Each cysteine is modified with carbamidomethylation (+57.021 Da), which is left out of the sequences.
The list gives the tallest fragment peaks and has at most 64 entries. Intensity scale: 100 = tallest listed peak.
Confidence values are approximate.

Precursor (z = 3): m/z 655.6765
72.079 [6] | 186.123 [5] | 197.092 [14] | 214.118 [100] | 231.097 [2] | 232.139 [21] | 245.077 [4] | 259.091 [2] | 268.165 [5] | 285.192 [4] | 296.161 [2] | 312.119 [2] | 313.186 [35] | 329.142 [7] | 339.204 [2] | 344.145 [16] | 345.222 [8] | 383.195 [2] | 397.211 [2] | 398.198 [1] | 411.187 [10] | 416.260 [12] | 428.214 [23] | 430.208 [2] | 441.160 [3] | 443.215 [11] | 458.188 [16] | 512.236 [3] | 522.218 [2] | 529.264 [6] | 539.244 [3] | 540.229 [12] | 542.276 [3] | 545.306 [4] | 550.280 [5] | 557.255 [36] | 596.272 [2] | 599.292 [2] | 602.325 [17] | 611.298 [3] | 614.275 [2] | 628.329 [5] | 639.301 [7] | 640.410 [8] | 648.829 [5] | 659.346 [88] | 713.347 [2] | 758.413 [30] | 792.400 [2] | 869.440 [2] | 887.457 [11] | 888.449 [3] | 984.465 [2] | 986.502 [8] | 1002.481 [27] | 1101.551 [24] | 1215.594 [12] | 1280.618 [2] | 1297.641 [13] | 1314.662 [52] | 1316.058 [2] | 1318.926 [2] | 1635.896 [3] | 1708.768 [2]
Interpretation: EEAPSLRPVPPPVSGGGYR
Estimated confidence: probable
Alternatives: none in contention
Chemical formula: C87H137N25O27
Theoretical neutral mass: 1964.0116 Da
Precursor error: -2.0 ppm
Intensity explained: 5%
Protein: Fibrinogen beta chain (FGB, A0ABI7Z0Z5)
Organism: Felis catus
Order not fixed by the main ion series: P4-V9, P12-V13, S14-R19
Fragment matches: y6+ = 596.272; y8+ = 792.400; y10+ = 986.502; y16+ = 1635.896; b2+ = 259.091; b3-H2O+ = 312.119; b7-H2O++ = 383.195; b18-NH3++ = 887.457; a2+ = 231.097; Imm-V = 72.079

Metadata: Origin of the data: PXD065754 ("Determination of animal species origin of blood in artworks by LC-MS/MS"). Sample details: extract: tryptic peptide digest. For digestion, trypsin was used. Measured on timsTOF HT.